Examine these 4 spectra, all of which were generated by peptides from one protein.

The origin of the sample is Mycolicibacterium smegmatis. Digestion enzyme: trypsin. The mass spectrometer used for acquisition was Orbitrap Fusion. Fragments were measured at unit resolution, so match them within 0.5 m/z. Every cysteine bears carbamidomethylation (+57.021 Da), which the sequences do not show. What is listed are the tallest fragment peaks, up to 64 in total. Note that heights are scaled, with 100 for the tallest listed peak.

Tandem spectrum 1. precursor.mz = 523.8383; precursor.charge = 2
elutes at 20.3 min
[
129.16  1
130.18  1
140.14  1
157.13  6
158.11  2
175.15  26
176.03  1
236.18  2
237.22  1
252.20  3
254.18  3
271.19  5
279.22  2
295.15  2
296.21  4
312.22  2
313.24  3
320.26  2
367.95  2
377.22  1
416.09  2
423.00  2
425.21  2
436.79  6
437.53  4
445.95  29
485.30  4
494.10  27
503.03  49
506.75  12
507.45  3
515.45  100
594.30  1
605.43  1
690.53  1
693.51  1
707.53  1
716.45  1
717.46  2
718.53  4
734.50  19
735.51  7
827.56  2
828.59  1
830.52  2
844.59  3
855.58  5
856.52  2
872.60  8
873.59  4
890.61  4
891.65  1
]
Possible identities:
1) RRPVLIHR - almost certain, 99%
Assigned peaks: 157.13 is y1-H2O+, 175.15 is y1+, 296.21 is b2-NH3+, 312.22 is y2+, 313.24 is b2+, 445.95 is y7++, 718.53 is b6-NH3+, 734.50 is y6+, 735.51 is b6+, 844.59 is a7+, 855.58 is b7-NH3+, 856.52 is b7-NH3+ isotope, 872.60 is b7+, 890.61 is y7+, 891.65 is y7+ isotope

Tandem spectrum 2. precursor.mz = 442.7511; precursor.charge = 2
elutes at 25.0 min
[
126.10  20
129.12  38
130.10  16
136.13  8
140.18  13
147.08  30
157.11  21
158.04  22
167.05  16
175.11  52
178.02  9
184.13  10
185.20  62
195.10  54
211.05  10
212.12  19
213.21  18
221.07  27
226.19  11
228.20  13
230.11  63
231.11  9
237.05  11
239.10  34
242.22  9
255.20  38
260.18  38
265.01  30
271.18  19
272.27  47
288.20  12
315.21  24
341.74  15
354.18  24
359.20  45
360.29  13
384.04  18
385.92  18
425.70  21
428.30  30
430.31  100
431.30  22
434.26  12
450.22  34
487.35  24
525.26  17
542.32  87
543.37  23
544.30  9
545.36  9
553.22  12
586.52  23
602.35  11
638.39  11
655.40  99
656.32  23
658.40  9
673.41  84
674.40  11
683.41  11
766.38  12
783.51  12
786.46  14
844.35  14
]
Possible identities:
1) TQINGVPR - almost certain, 99%
Assigned peaks: 157.11 is y1-H2O+, 175.11 is y1+, 212.12 is b2-H2O+, 230.11 is b2+, 255.20 is y2-NH3+, 272.27 is y2+, 315.21 is a3+, 354.18 is y3-NH3+, 428.30 is y4+, 525.26 is y5-NH3+, 542.32 is y5+, 543.37 is y5+ isotope, 638.39 is y6-NH3+, 655.40 is y6+, 656.32 is y6+ isotope, 766.38 is y7-NH3+, 783.51 is y7+

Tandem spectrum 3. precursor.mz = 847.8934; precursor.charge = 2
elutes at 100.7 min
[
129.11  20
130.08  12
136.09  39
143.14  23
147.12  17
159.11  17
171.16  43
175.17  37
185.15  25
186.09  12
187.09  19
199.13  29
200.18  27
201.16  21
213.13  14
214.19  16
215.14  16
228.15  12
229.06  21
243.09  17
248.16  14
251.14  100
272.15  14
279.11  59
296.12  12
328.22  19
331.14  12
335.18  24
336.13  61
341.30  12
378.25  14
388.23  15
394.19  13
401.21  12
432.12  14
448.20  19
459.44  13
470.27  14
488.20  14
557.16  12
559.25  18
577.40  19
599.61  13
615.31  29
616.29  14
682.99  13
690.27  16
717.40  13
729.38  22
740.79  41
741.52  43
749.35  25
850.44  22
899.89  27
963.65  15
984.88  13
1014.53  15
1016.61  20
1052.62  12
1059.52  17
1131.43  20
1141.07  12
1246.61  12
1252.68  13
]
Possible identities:
1) DYGLDDYYLELSTK - almost certain, 99%
Assigned peaks: 129.11 is y1-H2O+, 136.09 is Imm-Y, 147.12 is y1+, 248.16 is y2+, 251.14 is a2+, 279.11 is b2+, 335.18 is y3+, 336.13 is b3+, 448.20 is y4+, 577.40 is y5+, 690.27 is y6+, 1016.61 is y8+, 1131.43 is y9+, 1246.61 is y10+

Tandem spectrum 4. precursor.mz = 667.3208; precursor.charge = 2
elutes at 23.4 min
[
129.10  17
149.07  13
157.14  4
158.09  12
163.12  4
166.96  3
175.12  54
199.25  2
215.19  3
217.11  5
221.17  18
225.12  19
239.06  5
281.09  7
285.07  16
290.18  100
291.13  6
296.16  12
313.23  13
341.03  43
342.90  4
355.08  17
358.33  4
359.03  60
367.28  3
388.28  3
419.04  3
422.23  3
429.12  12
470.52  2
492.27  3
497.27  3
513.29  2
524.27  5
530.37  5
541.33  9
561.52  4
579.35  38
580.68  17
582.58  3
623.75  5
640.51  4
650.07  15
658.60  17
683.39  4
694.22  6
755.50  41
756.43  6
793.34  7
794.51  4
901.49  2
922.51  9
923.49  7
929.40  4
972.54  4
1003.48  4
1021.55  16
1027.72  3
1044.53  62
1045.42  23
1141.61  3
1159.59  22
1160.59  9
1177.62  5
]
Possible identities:
1) GVRVEVDSSDDR - almost certain, 99%
Assigned peaks: 129.10 is a2+, 158.09 is y1-NH3+, 175.12 is y1+, 290.18 is y2+, 296.16 is b3-NH3+, 313.23 is b3+, 492.27 is y4+, 513.29 is a5+, 524.27 is b5-NH3+, 541.33 is b5+, 579.35 is y5+, 640.51 is b6+, 658.60 is prec-H2O++, 755.50 is b7+, 756.43 is b7+ isotope, 793.34 is y7+, 794.51 is y7+ isotope, 901.49 is a9+, 922.51 is y8+, 923.49 is y8+ isotope, 929.40 is b9+, 1003.48 is y9-H2O+, 1021.55 is y9+, 1044.53 is b10+, 1045.42 is b10+ isotope, 1141.61 is b11-H2O+, 1159.59 is b11+, 1177.62 is y10+

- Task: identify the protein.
  Threonine--tRNA ligase (thrS, A0QWG2).

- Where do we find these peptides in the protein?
  DYGLDDYYLELSTK (442-455), RRPVLIHR (538-545), GVRVEVDSSDDR (599-610), TQINGVPR (647-654).

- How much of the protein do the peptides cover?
  42 of 684 residues; coverage 6%.